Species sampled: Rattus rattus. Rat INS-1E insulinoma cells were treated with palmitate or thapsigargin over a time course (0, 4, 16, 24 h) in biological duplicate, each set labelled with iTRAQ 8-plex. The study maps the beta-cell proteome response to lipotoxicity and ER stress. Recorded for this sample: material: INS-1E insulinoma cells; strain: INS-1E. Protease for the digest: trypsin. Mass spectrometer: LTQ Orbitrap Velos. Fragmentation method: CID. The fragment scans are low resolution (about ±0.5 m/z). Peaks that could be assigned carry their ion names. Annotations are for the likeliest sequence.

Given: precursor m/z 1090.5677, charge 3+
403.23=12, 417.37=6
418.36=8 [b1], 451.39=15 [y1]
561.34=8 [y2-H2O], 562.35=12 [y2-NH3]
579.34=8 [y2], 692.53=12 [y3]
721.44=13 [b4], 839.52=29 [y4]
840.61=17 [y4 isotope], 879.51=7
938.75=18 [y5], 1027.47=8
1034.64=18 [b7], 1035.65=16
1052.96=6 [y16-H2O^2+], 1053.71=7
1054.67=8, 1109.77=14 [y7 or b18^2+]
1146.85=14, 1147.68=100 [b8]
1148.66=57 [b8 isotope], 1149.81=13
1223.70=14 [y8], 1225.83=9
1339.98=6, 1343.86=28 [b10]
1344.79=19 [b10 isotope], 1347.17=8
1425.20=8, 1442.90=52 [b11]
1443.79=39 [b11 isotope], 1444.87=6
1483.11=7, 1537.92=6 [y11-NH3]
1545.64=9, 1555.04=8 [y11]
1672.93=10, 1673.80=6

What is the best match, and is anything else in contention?
1) [+304.2054]-LTSDPTDIPVVC[+57.0215]LESDNGNVM[+15.9949]IQK[+304.2054] (prob. 0.99)

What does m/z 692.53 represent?
That peak, m/z 692.53, is y3: the last 3 residues (IQK), charge 1+.

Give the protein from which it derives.
Ragulator complex protein LAMTOR5 (Lamtor5, D3ZF11, Rattus norvegicus), residues 120 to 143 (other genes whose proteins hold it: 1).

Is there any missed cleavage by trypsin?
No.

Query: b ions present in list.
b1, b4, b7, b8, b10 and b11.